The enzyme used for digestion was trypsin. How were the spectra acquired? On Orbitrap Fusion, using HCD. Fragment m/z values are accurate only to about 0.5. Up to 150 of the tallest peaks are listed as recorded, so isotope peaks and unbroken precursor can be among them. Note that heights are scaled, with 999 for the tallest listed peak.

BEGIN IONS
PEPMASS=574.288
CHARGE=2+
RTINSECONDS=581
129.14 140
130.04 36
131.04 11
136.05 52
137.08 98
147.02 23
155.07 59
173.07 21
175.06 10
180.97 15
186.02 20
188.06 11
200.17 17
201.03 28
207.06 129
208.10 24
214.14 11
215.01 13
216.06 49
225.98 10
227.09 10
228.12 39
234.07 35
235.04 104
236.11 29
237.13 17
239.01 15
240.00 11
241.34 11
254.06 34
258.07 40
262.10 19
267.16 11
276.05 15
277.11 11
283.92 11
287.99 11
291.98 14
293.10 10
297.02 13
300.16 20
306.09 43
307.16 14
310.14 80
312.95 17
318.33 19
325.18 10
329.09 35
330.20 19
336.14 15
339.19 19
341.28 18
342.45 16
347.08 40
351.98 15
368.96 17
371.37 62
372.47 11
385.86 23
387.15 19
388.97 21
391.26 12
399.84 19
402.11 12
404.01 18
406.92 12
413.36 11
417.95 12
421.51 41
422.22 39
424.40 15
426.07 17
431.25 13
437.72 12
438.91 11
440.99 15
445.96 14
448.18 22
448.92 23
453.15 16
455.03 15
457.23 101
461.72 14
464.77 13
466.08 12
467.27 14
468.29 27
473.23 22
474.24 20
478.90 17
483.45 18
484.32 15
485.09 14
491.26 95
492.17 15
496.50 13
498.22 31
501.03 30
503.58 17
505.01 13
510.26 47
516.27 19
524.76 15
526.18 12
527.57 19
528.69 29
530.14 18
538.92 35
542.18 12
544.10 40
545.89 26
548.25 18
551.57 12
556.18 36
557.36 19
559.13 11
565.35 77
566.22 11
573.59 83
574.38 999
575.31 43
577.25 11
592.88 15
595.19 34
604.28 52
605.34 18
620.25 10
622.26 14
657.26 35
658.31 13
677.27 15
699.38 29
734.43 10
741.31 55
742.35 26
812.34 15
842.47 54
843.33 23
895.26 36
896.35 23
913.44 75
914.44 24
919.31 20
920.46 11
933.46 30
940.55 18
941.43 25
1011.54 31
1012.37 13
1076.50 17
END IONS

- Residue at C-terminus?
  Lysine, i.e. K.

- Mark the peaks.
  y1 (147.02), y2 (276.05), y4 (491.26), y5 (604.28), y6 (741.31), y6²⁺ (371.37), y7 (842.47), y8 (913.44), y8²⁺ (457.23), y9 (1076.50), b2 (235.04), b3 (306.09), b6 (657.26), y1-H2O (129.14), y2-H2O (258.07), y3-NH3 (387.15), y4-H2O (473.23), b5-H2O (526.18), a2 (207.06), prec-H2O²⁺ (565.35), imm Y (136.05), y4 13C (492.17), y5 13C (605.34), b6 13C (658.31), y6 13C (742.35), y7 13C (843.33), y8 13C (914.44)

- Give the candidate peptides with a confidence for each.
  AYATHISQEK
Assignment confidence: 0.99

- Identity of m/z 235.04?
  The ion b2 gives the peak at m/z 235.04; it corresponds to the first 2 residues (AY), charge 1+.

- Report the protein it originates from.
  ATP-dependent RNA helicase DBP7 (DBP7, P36120), residues 667 to 676.

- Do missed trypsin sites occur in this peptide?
  No site was missed.

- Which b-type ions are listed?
  b2, b3 and b6.